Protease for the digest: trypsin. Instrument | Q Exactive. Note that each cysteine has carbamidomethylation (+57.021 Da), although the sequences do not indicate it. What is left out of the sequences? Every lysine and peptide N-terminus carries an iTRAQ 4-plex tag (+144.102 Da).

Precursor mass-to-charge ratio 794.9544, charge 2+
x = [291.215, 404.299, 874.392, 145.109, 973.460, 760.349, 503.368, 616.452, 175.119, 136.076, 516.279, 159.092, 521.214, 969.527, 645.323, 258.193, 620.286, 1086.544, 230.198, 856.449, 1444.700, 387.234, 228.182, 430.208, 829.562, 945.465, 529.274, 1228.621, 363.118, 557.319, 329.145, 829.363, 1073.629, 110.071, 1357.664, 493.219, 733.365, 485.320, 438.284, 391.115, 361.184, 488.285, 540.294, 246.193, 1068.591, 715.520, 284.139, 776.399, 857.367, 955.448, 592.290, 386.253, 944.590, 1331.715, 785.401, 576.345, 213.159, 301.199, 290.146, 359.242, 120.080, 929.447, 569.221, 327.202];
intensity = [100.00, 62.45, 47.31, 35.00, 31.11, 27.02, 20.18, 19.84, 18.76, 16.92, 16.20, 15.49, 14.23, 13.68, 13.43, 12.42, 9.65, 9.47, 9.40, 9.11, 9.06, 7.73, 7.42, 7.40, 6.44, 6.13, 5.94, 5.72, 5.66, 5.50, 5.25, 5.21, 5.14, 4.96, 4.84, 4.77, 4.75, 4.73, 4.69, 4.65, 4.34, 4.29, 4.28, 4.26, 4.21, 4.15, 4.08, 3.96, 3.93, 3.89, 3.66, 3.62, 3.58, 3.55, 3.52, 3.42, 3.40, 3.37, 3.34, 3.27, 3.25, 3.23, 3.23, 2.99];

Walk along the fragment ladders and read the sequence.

The precursor ion (m/z 794.9544, charge 2+) has a neutral mass of 1587.894 Da.

The y ladder begins at 19.018 (water plus a proton) and is read from the C-terminus:
y1 291.215: +272.197 = K(+144.10)
y2 404.299: +113.084 = L/I
y3 503.368: +99.069 = V
y4 616.452: +113.084 = L/I
y5 715.520: +99.068 = V
y6 829.562: +114.042 = N
y7 944.590: +115.028 = D
y8 1073.629: +129.039 = E
y10 1331.715: +258.086 = maybe E + E
The last y ion falls 257.19 short of MH+, which corresponds to L/I with the terminal +144.10

Beginning at a proton (1.007), read the b ions from the N-terminus:
b1 258.193: +257.186 = L/I with the terminal +144.10
b2 387.234: +129.041 = E
b3 516.279: +129.045 = E
b4 645.323: +129.044 = E
b5 760.349: +115.026 = D
b6 874.392: +114.043 = N
b7 973.460: +99.068 = V
b8 1086.544: +113.084 = L/I
The last b ion falls 484.35 short of MH+ minus water, which corresponds to unidentified residues

LEEEDNVLVLK is the matched peptide, and its calculated mass is 1587.896 Da. The ladders do not distinguish L from I.

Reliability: 99%
Identified fragments: 291.215 y1, 404.299 y2, 874.392 b6, 145.109 whole tag, 973.460 b7, 760.349 b5, 503.368 y3, 616.452 y4, 516.279 b3, 645.323 b4, 258.193 b1, 1086.544 b8, 230.198 a1, 387.234 b2, 829.562 y6, 945.465 a7, 329.145 internal DNV, 1073.629 y8, 488.285 a3, 715.520 y5, 857.367 b6-17, 955.448 b7-18, 944.590 y7, 1331.715 y10, 213.159 internal VL, 359.242 a2, 327.202 internal NVL